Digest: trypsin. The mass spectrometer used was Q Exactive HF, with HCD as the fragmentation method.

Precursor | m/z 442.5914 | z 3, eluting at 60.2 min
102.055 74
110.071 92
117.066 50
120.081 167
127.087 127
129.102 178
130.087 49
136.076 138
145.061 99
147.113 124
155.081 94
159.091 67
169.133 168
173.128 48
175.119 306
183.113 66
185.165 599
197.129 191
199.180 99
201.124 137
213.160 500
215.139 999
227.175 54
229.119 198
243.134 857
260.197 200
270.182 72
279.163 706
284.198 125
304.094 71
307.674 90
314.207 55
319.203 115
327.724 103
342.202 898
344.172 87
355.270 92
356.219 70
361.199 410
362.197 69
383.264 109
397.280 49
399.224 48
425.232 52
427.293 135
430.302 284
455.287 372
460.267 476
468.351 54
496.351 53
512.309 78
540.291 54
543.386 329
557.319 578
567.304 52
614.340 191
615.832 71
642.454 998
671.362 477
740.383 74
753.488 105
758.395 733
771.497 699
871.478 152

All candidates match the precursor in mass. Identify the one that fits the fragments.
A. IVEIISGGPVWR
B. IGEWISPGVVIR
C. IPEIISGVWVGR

Which one? A, IVEIISGGPVWR. The b and y ion matches total 13 for A, 1 for B and 1 for C.

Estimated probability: 0.99
Peak assignments: 102.055 immonium E; 117.066 internal SG-CO; 127.087 internal GP-CO; 145.061 internal SG; 155.081 internal GP; 159.091 immonium W; 169.133 internal PV-CO; 173.128 internal IS-CO; 175.119 y1; 183.113 internal IS-H2O; 185.165 a2; 197.129 internal PV; 199.180 internal II-CO; 201.124 internal IS; 213.160 b2; 227.175 internal II; 229.119 internal VE; 279.163 y4^2; 307.674 y5^2; 314.207 a3; 342.202 b3; 344.172 y2-NH3; 356.219 internal EII; 361.199 y2; 427.293 a4; 455.287 b4; 460.267 y3; 540.291 y4-NH3; 557.319 y4; 614.340 y5; 671.362 y6; 740.383 y7-H2O; 758.395 y7; 871.478 y8
Another precursor seems to contribute: IEVLGLLK, 2+, precursor 442.79. Ions: 147.113 y1; 243.134 b2; 260.197 y2; 430.302 y4; 512.309 b5; 543.386 y5; 642.454 y6; 771.497 y7